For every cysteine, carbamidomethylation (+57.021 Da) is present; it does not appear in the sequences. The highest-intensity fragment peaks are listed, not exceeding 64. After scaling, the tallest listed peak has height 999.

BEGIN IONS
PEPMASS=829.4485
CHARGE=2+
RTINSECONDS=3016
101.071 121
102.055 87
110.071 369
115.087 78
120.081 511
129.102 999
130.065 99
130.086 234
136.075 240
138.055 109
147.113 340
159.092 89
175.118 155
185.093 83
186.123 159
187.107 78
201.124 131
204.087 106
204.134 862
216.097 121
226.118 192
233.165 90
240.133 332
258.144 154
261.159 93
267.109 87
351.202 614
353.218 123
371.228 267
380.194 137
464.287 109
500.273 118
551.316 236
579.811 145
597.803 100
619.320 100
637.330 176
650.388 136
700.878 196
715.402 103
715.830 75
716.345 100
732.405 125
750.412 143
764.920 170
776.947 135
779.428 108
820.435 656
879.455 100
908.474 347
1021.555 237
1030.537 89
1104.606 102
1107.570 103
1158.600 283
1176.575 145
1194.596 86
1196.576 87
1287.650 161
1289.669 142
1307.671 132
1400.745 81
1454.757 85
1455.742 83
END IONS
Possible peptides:
  EKLEHIEEVSLFGK (90%)
Modified residues: none
Calculated mass: 1656.8723 Da
Precursor error: +6.1 ppm
Matched intensity: 82%
Backbone bonds with an ion: 13 of 13
Source protein: Centrosomal protein of 135 kDa (CEP135, Q66GS9)
Organism: Homo sapiens
Precursor neutral mass: 1656.882 Da
Assigned peaks: 102.06 a1, 110.07 Imm-H, 120.08 Imm-F, 129.10 y1-H2O, 130.09 y1-NH3, 147.11 y1, 186.12 y2-H2O, 187.11 y2-NH3, 201.12 internal-SL, 204.13 y2, 233.17 internal-LF-CO, 240.13 b2-H2O, 258.14 b2, 261.16 internal-LF, 267.11 internal-EH, 351.20 y3, 353.22 b3-H2O, 371.23 b3, 380.19 internal-LEH, 464.29 y4, 500.27 b4, 551.32 y5, 579.81 y10++, 597.80 b10++, 619.32 b5-H2O, 637.33 b5, 650.39 y6, 700.88 y12++, 732.41 b6-H2O, 750.41 b6, 764.92 y13++, 779.43 y7, 820.44 precursor-H2O++, 879.46 b7, 908.47 y8, 1021.56 y9, 1107.57 b9, 1158.60 y10, 1176.58 b10-H2O, 1194.60 b10, 1287.65 y11, 1289.67 b11-H2O, 1307.67 b11, 1400.75 y12, 1454.76 b12

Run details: Biological source: Homo sapiens. Sample details: material: ejaculated spermatozoa. Protease: trypsin. The fragmentation method was HCD.